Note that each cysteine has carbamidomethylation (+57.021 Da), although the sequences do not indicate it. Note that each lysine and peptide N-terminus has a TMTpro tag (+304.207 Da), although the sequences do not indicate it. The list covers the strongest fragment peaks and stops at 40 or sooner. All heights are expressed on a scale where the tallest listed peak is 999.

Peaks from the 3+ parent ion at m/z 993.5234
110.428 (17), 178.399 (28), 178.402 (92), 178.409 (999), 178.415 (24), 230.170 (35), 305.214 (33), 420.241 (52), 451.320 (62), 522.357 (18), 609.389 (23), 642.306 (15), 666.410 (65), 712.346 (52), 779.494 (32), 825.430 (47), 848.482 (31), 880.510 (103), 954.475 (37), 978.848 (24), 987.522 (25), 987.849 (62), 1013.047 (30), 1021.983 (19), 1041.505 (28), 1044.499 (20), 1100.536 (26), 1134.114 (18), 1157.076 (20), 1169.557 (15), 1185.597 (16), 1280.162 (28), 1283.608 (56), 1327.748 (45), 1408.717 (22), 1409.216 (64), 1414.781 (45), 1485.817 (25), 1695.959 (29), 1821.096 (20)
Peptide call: none found

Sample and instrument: The origin of the sample is Homo sapiens. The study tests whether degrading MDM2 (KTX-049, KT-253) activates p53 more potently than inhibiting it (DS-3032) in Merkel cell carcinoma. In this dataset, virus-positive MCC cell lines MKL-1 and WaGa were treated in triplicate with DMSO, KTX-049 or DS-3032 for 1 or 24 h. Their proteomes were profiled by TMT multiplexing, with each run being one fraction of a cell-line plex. Proteins were digested with trypsin. Fragmentation: HCD; instrument: Orbitrap Fusion Lumos.